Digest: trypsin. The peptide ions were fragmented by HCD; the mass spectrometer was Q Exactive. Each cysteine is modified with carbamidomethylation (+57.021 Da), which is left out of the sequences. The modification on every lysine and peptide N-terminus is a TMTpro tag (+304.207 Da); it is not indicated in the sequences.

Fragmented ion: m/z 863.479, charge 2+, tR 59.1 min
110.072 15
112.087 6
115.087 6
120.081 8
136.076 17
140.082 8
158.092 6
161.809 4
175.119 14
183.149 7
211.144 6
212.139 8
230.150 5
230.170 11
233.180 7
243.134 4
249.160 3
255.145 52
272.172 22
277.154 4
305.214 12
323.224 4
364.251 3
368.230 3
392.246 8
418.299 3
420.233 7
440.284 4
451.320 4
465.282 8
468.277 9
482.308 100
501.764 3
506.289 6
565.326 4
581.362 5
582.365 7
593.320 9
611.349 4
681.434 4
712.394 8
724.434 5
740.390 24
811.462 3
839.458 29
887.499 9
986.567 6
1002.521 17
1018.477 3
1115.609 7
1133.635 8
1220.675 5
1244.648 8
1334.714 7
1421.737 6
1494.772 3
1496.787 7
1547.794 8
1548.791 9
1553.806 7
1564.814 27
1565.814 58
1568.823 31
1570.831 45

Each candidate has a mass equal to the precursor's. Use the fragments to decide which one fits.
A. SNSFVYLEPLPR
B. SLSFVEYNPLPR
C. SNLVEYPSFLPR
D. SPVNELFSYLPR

Best fit: A

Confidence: 99%
Ions assigned:
imm. R-NH3: 112.09
imm. F: 120.08
imm. Y: 136.08
y(1)-NH3: 158.09
y(1): 175.12
PL-CO internal: 183.15
PL internal: 211.14
LE internal: 243.13
YL-CO internal: 249.16
y(2)-NH3: 255.15
y(2): 272.17
YL internal: 277.15
tag ion: 305.21
a(1): 364.25
y(3)-NH3: 368.23
b(1): 392.25
y(4)-NH3: 465.28
y(4): 482.31
b(2): 506.29
a(3): 565.33
b(3): 593.32
y(5): 611.35
a(4): 712.39
y(6): 724.43
b(4): 740.39
a(5): 811.46
b(5): 839.46
y(7): 887.50
y(8): 986.57
b(6): 1002.52
b(7): 1115.61
y(9): 1133.64
y(10): 1220.68
b(8): 1244.65
y(11): 1334.71